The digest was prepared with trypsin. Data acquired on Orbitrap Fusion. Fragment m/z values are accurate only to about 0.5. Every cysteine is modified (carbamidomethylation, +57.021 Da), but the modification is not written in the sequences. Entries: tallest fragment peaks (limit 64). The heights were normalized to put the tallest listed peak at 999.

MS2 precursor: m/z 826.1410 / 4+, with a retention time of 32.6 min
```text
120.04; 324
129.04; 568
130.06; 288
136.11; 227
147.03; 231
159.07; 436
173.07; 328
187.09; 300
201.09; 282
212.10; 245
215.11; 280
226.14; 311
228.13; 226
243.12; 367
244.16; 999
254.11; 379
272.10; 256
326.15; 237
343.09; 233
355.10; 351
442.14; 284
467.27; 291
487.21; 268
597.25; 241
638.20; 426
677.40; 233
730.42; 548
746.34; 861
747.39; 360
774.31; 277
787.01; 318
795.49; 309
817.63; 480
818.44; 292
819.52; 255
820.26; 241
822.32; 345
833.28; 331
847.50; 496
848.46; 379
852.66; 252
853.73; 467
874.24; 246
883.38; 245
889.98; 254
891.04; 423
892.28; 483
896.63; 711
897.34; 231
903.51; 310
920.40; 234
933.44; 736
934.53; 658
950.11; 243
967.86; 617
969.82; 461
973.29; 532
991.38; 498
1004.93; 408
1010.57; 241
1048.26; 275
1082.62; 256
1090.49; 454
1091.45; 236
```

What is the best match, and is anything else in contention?
ASLETIMGDKWMNMGFEEDELKPYIEPK
How sure: almost certain

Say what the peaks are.
120.04 is immonium F, 129.04 is y(1)-H2O, 136.11 is immonium Y, 147.03 is y(1), 201.09 is b(4)++, 226.14 is y(2)-H2O, 244.16 is y(2), 272.10 is b(3), 597.25 is b(6)-H2O, 746.34 is y(6) or b(7), 795.49 is y(19)+++, 833.28 is b(15)++, 847.50 is y(14)++, 874.24 is y(7), 896.63 is y(22)+++, 967.86 is y(24)+++, 969.82 is y(16)++

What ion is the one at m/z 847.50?
Identity of m/z 847.50: y(14)++ - the last 14 residues (GFEEDELKPYIEPK), charge 2+.

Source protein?
MAP/microtubule affinity-regulating kinase 3 (par-1, A1ZBL9, Drosophila melanogaster), residues 493 to 520.